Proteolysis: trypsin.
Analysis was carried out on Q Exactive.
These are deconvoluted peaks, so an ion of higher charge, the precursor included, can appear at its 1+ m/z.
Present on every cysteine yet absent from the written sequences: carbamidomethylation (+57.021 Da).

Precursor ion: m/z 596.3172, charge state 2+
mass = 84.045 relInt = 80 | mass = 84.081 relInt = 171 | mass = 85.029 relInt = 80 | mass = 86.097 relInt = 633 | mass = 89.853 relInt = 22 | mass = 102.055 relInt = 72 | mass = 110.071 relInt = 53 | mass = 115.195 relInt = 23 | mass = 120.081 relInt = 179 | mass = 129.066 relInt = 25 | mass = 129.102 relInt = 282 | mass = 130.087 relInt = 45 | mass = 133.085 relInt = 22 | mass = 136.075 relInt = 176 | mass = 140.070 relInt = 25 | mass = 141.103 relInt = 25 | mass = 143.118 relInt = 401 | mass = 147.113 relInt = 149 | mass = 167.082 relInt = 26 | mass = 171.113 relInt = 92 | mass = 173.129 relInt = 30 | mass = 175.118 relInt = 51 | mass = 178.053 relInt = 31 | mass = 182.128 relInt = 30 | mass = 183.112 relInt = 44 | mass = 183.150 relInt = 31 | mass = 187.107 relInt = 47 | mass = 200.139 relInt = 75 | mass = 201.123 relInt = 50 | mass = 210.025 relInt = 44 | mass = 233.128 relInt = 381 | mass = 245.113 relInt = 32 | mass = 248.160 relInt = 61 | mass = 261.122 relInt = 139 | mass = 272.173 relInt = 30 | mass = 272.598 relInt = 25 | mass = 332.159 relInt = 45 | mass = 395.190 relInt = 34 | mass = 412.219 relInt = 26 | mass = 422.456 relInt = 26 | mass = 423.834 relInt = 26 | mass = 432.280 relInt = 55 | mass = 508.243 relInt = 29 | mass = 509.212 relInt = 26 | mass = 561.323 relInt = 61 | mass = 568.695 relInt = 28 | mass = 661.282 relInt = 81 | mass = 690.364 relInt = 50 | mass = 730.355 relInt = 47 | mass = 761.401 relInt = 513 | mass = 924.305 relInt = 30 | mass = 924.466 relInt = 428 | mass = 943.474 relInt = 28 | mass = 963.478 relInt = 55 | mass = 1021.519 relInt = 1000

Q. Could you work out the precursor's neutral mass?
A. 1190.620 Da, where the mass equals 2 times (m/z − 1.00728).

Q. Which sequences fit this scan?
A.
1. GLPYAEEAITK (near certain)

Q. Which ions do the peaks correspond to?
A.
84.045  immonium E-H2O
84.081  immonium K-NH3
86.097  immonium L/I
102.055  immonium E
129.102  y1-H2O
130.087  y1-NH3
136.075  immonium Y
143.118  a2
147.113  y1
171.113  b2
233.128  internal-PY-CO
248.160  y2
261.122  internal-PY
332.159  internal-PYA
432.280  y4
561.323  y5
661.282  internal-PYAEEA
690.364  y6
761.401  y7
924.466  y8
1021.519  y9

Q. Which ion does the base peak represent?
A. The signal at m/z 1021.519 corresponds to y9, namely the last 9 residues (PYAEEAITK), charge 1+.